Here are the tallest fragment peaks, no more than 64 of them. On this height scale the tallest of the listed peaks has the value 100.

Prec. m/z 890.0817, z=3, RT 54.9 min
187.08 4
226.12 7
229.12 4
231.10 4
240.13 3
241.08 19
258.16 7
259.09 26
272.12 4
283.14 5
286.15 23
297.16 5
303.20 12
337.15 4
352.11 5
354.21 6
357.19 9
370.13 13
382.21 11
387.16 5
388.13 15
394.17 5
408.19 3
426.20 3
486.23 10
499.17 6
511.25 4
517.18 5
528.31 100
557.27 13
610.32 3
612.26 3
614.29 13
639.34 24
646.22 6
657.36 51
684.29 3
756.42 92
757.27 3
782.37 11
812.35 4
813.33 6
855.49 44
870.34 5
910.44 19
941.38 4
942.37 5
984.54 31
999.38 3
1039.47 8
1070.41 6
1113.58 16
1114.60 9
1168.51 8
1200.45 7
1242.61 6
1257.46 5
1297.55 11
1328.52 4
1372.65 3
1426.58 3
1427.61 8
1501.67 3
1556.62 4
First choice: VWAEAGPAQEEEEEEEVVEPQGVK (prob. 0.99)
Mods: none
Molecular formula: C115H174N28O45
Calculated monoisotopic mass: 2667.2188 Da
Intensity explained: 79%
Cleavages seen: 16 of 23
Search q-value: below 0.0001
Taxon: Sordaria macrospora
Measured neutral mass: 2667.223 Da
Order taken from the database: V1-W2, P7-Q9, P20-Q21, G22-K24
Peaks accounted for: 226.12 [int. PQ]; 229.12 [int. EV]; 231.10 [int. EE-CO]; 241.08 [int. EE-H2O]; 258.16 [a2]; 259.09 [int. EE]; 272.12 [int. AEA]; 283.14 [int. PQG]; 286.15 [b2]; 297.16 [int. PAQ]; 303.20 [y3]; 357.19 [b3]; 370.13 [int. EEE-H2O]; 382.21 [int. PQGV]; 388.13 [int. EEE]; 426.20 [int. PAQE]; 486.23 [b4]; 517.18 [int. EEEE]; 528.31 [y5]; 557.27 [b5]; 614.29 [b6]; 639.34 [y6-H2O]; 657.36 [y6]; 756.42 [y7]; 855.49 [y8]; 910.44 [b9]; 984.54 [y9]; 1113.58 [y10]; 1168.51 [b11]; 1242.61 [y11]; 1297.55 [b12]

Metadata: The sample was obtained from Sordaria macrospora. The sample: strain: R19027 (wild type); genotype: wild type; genome: PRJNA391581; material: mycelium; time: 7 days; medium: BMM liquid medium; method: trypsin digestion, pH 8. Proteolysis: trypsin.